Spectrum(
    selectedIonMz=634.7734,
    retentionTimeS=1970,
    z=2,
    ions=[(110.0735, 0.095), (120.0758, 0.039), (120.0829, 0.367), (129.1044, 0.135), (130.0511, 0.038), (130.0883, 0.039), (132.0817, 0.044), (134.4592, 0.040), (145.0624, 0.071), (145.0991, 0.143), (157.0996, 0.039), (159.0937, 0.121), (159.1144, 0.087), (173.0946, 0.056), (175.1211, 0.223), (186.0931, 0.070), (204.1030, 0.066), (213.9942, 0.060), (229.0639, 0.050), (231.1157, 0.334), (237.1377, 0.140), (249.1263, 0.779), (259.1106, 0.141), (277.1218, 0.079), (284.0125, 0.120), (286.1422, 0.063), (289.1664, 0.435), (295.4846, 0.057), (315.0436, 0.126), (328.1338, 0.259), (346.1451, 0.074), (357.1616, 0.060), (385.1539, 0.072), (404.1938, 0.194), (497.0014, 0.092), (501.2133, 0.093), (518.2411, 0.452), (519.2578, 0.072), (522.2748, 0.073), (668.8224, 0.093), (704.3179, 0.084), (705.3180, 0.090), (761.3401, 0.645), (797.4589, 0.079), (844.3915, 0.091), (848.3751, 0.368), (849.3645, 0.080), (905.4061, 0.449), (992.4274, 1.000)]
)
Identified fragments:
- imm(F), 120.0829
- int. SG, 145.0624
- imm(W), 159.0937
- y(1), 175.1211
- a(2), 249.1263
- b(2)-H2O, 259.1106
- b(2), 277.1218
- y(2), 289.1664
- b(3)-H2O, 346.1451
- y(3), 404.1938
- y(4)-NH3, 501.2133
- y(4), 518.2411
- y(5), 704.3179
- y(6), 761.3401
- y(7), 848.3751
- y(8), 905.4061
- y(9), 992.4274
Best match: EFSGSGWNDNR (firm)
Modifications: none
Chemical formula: C53H73N17O20
Share of listed intensity explained: 66%
Source protein: C-type lectin domain family 4 member M (CLEC4M, Q9H2X3)
Organism: Homo sapiens
Precursor neutral mass: 1267.532 Da

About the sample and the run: The sample was taken from Homo sapiens. Ions fragmented via HCD.